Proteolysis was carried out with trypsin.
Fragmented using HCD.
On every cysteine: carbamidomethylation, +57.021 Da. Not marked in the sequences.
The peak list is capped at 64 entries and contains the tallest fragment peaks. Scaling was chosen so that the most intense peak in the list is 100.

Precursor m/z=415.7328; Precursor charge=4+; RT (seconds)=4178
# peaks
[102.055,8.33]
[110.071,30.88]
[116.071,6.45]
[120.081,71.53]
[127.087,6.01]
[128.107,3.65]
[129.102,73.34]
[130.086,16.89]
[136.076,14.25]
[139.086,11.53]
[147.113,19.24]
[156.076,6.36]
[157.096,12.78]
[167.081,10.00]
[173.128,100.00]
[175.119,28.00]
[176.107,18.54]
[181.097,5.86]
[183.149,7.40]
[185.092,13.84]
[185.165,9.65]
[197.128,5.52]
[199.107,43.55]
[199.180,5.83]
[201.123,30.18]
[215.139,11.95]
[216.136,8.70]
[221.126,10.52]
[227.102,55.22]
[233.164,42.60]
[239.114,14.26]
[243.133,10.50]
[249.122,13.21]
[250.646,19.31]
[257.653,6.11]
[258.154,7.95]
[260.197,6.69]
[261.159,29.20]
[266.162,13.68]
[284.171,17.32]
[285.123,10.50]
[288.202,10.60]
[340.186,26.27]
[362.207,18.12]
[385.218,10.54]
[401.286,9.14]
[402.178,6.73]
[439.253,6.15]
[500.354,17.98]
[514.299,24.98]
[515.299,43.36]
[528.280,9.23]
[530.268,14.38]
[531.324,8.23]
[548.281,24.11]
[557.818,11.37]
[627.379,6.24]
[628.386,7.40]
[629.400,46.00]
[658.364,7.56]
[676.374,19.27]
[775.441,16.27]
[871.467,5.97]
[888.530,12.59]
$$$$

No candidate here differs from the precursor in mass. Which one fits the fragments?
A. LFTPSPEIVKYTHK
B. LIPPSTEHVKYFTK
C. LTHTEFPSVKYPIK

The answer is A. Matched ions (b and y): 10 for A, 1 for B and 3 for C.

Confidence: near certain
Peak assignments: 102.055 E immonium | 110.071 H immonium | 120.081 F immonium | 129.102 y1-H2O | 130.086 y1-NH3 | 136.076 Y immonium | 147.113 y1 | 233.164 a2 | 261.159 b2 | 266.162 y2-H2O | 284.171 y2 | 340.186 int PEI | 362.207 b3 | 385.218 y3 | 402.178 int YTH | 439.253 int PEIV | 528.280 b5-H2O | 530.268 y4-H2O | 548.281 y4 | 557.818 y9++ | 658.364 y5-H2O | 676.374 y5 | 775.441 y6 | 888.530 y7